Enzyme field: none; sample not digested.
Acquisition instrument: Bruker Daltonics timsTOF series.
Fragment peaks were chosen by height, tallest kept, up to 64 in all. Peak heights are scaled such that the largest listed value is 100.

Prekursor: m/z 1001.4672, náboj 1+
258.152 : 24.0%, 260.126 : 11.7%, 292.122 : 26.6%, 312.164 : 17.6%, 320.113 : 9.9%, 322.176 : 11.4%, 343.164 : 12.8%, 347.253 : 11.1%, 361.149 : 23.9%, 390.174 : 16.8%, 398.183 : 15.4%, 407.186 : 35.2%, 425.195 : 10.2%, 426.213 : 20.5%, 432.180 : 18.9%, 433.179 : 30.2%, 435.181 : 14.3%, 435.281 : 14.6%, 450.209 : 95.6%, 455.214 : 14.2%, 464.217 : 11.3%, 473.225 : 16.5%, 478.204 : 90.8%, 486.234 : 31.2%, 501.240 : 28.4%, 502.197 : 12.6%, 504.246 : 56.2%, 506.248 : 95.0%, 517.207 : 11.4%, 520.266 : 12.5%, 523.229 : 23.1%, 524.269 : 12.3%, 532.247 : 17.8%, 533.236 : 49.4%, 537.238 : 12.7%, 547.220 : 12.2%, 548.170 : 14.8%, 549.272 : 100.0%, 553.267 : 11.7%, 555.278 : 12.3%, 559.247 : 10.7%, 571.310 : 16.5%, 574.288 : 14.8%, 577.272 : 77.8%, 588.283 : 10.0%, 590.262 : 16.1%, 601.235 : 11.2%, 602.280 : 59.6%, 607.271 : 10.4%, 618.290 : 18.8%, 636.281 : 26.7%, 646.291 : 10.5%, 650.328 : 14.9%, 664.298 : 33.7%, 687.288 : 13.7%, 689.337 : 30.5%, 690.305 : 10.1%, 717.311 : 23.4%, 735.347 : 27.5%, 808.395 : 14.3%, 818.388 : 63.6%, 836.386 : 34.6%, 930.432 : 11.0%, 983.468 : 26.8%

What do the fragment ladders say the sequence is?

Precursor record: m/z 1001.4672 | charge 1+ | neutral mass 1000.460 Da.

y ladder, read from the C-terminal end, beginning with water plus a proton (19.018):
y? 425.195: +406.177 = a stretch of undetermined residues
y? 524.269: +99.074 = V
y? 930.432: +406.163 = a stretch of undetermined residues
From the final y ion to the whole peptide (MH+): 71.04 = A

Reading from the N-terminal end, the b series starts at a proton (1.007):
b? 292.122: +291.115 = a gap consistent with Q + Y
b? 478.204: +186.082 = W
b? 577.272: +99.068 = V
b? 664.298: +87.026 = S
b? 735.347: +71.049 = A
b? 836.386: +101.039 = T
MH+ - H2O - last b ion: 147.07 = F

Across the two ladders, b 292.122 to the complement of y 930.432: 220.08 = a gap consistent with G + Y

Combined: A(220.08 Da)WVSATF. These steps give only the mass of each gap.

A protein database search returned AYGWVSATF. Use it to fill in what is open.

YG accounts for the 220.08 gap (calc. 220.085).
Calculated mass 1000.465 Da; observed 1000.460 Da.

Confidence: 99%
Fragment matches:
260.126,SAT internal
292.122,b3
407.186,y4-H2O
425.195,y4
450.209,a4
478.204,b4
506.248,y5-H2O
524.269,y5
549.272,a5
559.247,b5-H2O
577.272,b5
646.291,b6-H2O
664.298,b6
717.311,b7-H2O
735.347,b7
808.395,a8
818.388,b8-H2O
836.386,b8
930.432,y8
983.468,parent-H2O